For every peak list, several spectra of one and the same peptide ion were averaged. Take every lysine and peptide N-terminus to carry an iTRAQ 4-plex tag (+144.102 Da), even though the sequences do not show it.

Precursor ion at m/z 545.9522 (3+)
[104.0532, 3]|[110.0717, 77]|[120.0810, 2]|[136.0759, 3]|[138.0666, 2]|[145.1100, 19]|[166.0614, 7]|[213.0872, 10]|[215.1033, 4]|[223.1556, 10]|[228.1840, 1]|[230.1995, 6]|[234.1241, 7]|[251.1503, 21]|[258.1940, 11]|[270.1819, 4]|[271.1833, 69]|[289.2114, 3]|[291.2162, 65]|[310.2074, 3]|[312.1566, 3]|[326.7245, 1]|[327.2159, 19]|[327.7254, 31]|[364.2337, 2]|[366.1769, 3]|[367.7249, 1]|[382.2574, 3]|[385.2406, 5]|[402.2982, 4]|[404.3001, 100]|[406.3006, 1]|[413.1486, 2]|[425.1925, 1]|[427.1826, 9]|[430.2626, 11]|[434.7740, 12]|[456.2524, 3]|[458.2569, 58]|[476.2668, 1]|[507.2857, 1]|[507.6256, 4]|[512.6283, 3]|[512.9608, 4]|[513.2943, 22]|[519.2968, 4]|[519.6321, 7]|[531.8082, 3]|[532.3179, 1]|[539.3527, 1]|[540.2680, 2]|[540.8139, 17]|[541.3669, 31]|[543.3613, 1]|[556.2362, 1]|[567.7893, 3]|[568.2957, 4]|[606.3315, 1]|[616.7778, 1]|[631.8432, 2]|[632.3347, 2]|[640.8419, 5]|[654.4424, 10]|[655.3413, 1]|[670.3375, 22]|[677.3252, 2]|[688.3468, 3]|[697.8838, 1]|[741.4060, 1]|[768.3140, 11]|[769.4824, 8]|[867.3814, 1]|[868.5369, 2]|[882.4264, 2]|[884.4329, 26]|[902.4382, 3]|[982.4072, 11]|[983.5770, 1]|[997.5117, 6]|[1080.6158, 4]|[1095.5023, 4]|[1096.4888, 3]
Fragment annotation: 104.0532 is imm M, 110.0717 is imm H, 145.1100 is whole tag, 213.0872 is int(PD), 215.1033 is int(DV), 223.1556 is int(LH-CO), 230.1995 is a1, 251.1503 is int(LH), 258.1940 is b1, 271.1833 is y3++, 291.2162 is y1, 312.1566 is int(PDV), 327.2159 is b2-H3PO4, 327.7254 is y4++, 364.2337 is int(LHI), 366.1769 is int(DLH), 385.2406 is y5++, 404.3001 is y2, 425.1925 is b2, 427.1826 is int(PDVD), 434.7740 is y6++, 458.2569 is b3-H3PO4, 513.2943 is precursor-H3PO4+++, 531.8082 is y8-H2O++, 532.3179 is y8-H2O++ M+1, 540.2680 is int(PDVDL), 540.8139 is y8++, 541.3669 is y3, 556.2362 is b3, 567.7893 is b9-H3PO4++, 568.2957 is b9-H3PO4++ M+1, 606.3315 is y9++, 616.7778 is b9++, 640.8419 is y10-H3PO4++, 654.4424 is y4, 670.3375 is b5-H3PO4, 677.3252 is int(PDVDLH), 768.3140 is b5, 769.4824 is y5, 867.3814 is b6, 868.5369 is y6, 884.4329 is b7-H3PO4, 982.4072 is b7, 983.5770 is y7, 997.5117 is b8-H3PO4, 1080.6158 is y8, 1095.5023 is b8, 1096.4888 is b8 M+1
ID: IS(ph)MPDVDLHIK, 0.99
PTMs: phosphorylation on S2; Formula: C64[13C]6H119N16[15N]2O22PS; Theoretical neutral mass: 1634.8347 Da; Cleavages seen: 10 of 10

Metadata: The sample comes from Mus musculus. MS/MS fragmentation: HCD.